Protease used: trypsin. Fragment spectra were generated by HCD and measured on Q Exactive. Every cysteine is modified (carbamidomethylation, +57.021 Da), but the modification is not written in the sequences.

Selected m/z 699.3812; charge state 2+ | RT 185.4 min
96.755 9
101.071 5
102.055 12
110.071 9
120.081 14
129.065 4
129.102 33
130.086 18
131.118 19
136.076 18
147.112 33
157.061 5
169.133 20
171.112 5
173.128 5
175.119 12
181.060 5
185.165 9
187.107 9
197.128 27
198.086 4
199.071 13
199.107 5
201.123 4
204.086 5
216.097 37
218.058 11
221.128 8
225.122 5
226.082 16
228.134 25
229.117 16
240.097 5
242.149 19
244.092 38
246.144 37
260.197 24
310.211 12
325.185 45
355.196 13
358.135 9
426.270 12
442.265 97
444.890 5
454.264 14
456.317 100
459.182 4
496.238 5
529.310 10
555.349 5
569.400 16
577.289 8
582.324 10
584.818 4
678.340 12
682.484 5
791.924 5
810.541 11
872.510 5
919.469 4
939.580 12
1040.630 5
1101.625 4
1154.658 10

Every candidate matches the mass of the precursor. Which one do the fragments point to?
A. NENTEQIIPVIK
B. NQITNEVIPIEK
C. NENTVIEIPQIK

(A)
Per candidate, the matched b and y ions number 11 for A, 1 for B and 8 for C.

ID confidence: 90%
Peak identities:
mz,ion
101.071,immonium Q
102.055,immonium E
129.102,y1-H2O+
130.086,y1-NH3+
147.112,y1+
216.097,a2+
226.082,b2-H2O+
244.092,b2+
260.197,y2+
310.211,internal IPV
358.135,b3+
456.317,y4+
459.182,b4+
569.400,y5+
682.484,y6+
810.541,y7+
939.580,y8+
1040.630,y9+